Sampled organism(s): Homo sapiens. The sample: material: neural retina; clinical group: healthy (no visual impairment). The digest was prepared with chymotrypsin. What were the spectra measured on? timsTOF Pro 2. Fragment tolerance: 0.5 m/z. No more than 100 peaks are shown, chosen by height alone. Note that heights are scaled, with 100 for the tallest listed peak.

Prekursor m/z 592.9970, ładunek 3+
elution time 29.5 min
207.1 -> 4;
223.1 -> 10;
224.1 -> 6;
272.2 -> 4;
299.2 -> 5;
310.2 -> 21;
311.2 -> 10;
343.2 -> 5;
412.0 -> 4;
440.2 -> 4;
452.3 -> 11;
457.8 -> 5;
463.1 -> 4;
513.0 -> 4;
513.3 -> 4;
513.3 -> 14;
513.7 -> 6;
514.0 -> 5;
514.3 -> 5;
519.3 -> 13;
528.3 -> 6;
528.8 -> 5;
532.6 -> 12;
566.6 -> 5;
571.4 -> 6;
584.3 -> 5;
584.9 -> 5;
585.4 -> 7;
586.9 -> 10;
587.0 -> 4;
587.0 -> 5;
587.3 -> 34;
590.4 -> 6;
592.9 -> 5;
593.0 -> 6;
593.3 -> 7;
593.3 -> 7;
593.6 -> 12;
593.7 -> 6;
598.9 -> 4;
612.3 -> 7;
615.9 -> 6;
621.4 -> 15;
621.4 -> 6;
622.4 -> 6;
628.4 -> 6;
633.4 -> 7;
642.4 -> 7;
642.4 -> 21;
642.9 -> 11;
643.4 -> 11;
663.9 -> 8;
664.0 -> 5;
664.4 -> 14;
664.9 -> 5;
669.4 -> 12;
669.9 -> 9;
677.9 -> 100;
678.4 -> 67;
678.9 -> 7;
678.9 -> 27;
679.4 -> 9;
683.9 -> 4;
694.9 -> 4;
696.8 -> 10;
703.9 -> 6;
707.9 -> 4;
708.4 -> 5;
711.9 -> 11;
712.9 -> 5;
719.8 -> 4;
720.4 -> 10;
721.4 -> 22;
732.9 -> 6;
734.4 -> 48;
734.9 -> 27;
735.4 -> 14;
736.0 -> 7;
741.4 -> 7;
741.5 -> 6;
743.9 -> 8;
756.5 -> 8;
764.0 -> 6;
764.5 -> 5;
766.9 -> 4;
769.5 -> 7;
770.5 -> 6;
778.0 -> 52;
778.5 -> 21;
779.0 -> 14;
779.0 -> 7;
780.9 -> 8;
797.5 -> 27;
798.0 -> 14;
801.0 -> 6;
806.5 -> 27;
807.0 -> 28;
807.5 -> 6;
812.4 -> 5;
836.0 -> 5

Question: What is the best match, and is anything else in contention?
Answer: VGAAKTKATINIDAISGF
ID confidence: 0.95
Lower-ranked matches: ELKSAIKTQAGGLGISGF [0.05]

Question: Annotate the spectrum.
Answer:
223.1	y_2
299.2	b_4
310.2	y_3
519.3	b_11-H2O 2+ or b_16 3+
587.3	prec-H2O 3+
642.4	b_13 2+
677.9	b_14 2+
734.4	b_15 2+
778.0	b_16 2+
797.5	b_17-H2O 2+
806.5	b_17 2+

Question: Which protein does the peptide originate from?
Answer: Fas apoptotic inhibitory molecule 1 (FAIM, Q9NVQ4), residues 56 to 73.